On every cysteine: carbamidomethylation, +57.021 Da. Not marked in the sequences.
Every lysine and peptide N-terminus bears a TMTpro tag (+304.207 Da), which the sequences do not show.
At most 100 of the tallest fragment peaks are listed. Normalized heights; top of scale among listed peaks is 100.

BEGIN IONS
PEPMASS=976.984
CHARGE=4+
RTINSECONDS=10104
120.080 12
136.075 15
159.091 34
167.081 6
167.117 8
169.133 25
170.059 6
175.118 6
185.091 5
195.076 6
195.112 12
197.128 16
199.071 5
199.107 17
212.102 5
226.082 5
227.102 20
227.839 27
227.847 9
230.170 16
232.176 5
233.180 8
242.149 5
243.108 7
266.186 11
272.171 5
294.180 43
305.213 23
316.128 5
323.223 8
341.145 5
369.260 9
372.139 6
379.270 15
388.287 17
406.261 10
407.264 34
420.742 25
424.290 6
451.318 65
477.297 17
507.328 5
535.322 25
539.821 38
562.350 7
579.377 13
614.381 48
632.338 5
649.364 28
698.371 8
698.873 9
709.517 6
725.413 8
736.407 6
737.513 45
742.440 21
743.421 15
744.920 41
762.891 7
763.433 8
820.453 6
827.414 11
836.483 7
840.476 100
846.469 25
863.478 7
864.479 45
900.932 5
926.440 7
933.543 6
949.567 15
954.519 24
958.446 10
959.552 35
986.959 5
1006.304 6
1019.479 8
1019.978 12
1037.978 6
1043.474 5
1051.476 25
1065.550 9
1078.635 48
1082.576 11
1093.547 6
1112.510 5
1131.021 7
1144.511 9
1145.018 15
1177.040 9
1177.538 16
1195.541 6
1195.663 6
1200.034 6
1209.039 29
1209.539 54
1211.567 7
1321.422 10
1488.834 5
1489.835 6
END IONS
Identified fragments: y4+ (840.48), y1+ (451.32), b14++ isotope (1209.54), y2+ (614.38), b4+ (1078.64), b1+ (737.51), internal PPV (294.18), y10++ (744.92), b4++ (539.82), imm(W) (159.09), internal PPVI (407.26), b14++ (1209.04), internal PPVIQN (649.36), internal PPVIQ (535.32), b12++ (1051.48), y4++ (420.74), internal PV-CO (169.13), y5+ (954.52), cleaved tag (305.21), internal PE (227.10), internal PE-CO (199.11), internal PV (197.13), y3+ (743.42), b13++ isotope (1145.02), imm(Y) (136.08), internal PP (195.11), b8++ (827.41), y6+ (1082.58), b10++ (958.45), b6++ isotope (698.87), b13++ (1144.51), b1++ (369.26), y6-NH3+ (1065.55), y3-H2O+ (725.41), b6++ (698.37), internal PP-CO (167.12), b7++ (762.89), internal QN (243.11), y10+ isotope (1489.84), y7+ (1195.66), a1+ (709.52), y10-NH3++ (736.41), b14-H2O++ (1200.03), internal NPE (341.15), b9++ (900.93), y10+ (1488.83), b11++ (986.96), internal NP (212.10), internal IQ (242.15), internal EW (316.13)
Proposed peptides: {"KPEDW[+15.9949]DEEM[+15.9949]DGEWEPPVIQNPEYK": 0.75}

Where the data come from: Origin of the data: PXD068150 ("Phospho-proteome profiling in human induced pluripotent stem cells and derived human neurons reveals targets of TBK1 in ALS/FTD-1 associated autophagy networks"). The sample comes from Homo sapiens. The sample: method: TMTpro 18-plex, Orbitrap HCD MS2. The digest was prepared with trypsin. Precursor fragmentation: HCD.